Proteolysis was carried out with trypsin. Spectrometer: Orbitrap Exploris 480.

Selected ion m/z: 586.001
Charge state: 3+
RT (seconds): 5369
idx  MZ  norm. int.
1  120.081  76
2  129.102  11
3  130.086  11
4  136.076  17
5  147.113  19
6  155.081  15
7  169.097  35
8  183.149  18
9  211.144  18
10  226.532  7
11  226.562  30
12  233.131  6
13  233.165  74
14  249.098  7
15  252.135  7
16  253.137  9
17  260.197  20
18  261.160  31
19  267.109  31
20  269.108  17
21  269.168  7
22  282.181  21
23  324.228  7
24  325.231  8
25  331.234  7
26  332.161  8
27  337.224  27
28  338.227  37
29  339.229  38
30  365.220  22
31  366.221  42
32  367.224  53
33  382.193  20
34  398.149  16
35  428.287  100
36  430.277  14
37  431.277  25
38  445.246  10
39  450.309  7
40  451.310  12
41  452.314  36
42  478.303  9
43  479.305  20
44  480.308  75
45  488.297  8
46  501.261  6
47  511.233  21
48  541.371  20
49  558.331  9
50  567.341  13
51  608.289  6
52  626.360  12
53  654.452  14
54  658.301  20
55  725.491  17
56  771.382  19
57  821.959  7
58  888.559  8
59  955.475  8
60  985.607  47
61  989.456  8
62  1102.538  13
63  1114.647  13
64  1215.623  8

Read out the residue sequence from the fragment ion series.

Precursor at m/z 586.001 and 3+, hence neutral mass 1754.981 Da.

Here is the y series, read from the C-terminus and starting from water plus a proton (19.018):
y1 147.113: +128.095 = K
y2 260.197: +113.084 = L/I
y3 331.234: +71.037 = A
y4 428.287: +97.053 = P
y5 541.371: +113.084 = L/I
y6 654.452: +113.081 = L/I
y7 725.491: +71.039 = A
y8 888.559: +163.068 = Y
y9 985.607: +97.048 = P
y10 1114.647: +129.040 = E
Gap between the last y ion and the whole peptide (MH+): 641.34 = a gap, not read here

b ions in order from the N-terminus, measured from a proton (1.007):
b2 261.160: +260.153 = maybe F + L/I; order not shown
b ion 771.382: +510.222 = a gap, not read here
b ion 1102.538: +331.156 = a gap, not read here
b ion 1215.623: +113.085 = L/I

Joining the ladders at b 261.160 and y 1114.647: 381.19 = a gap, not read here

Reading, N- to C-terminus: [gap 260.153][gap 381.19]EPYALLPALK (unresolved stretches are given as masses). Mass does not tell L from I, so L stands for either.

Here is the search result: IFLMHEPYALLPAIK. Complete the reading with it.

260.153: IF, 260.152 by calculation
381.19: LMH, 381.183 by calculation
Whole peptide: calculated 1754.979 Da, measured 1754.981.

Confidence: confident
Marked peaks: {"428.287": "y4+", "120.081": "imm F", "233.165": "a2+", "985.607": "y9+", "261.160": "b2+", "282.181": "internal LPA", "511.233": "internal LMHE", "382.193": "internal LMH", "541.371": "y5+", "260.197": "y2+", "771.382": "b6+", "147.113": "y1+", "725.491": "y7+", "136.076": "imm Y", "398.149": "internal MHE", "654.452": "y6+", "1102.538": "b9+", "1114.647": "y10+", "626.360": "y11++", "130.086": "y1-NH3+", "129.102": "y1-H2O+", "445.246": "internal PYAL", "558.331": "internal PYALL", "332.161": "internal PYA", "1215.623": "b10+", "888.559": "y8+", "331.234": "y3+", "324.228": "internal LLP", "821.959": "y14++"}